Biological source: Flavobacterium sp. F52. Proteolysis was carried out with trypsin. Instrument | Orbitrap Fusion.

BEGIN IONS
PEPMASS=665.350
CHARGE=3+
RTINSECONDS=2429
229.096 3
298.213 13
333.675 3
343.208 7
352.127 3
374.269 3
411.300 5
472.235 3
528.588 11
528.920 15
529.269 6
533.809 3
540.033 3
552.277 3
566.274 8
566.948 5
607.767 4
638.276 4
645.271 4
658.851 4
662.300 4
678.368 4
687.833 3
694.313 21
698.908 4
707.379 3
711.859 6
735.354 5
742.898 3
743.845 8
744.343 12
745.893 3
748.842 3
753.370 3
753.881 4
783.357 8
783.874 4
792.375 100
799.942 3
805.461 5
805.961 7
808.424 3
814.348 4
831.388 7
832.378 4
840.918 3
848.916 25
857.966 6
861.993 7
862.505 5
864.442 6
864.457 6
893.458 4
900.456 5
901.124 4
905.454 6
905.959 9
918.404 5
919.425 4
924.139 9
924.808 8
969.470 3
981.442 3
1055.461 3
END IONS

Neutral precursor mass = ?
1993.028 Da, the result of (m/z minus 1.00728) times 3.

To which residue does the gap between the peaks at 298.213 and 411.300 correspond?
That is a gap of 113.087, so it matches leucine or isoleucine (L/I) (residue mass 113.084).

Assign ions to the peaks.
343.21 = y3 +PAR, 831.39 = y7, 918.40 = y8 +S, 1055.46 = y9 +H, 694.31 = y13²⁺, 743.85 = y14²⁺ +V, 792.38 = y15²⁺ +P, 848.92 = y16²⁺ +L, 905.45 = y17²⁺ +I, 298.21 = b3 +ALI, 411.30 = b4 +L, 814.35 = y7-NH3, 783.36 = y15-H2O²⁺, 783.87 = y15-NH3²⁺, 744.34 = y14²⁺ M+1, 905.96 = y17²⁺ M+1

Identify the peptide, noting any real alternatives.
ALILPVGGAFHSPMMEPAR [0.99]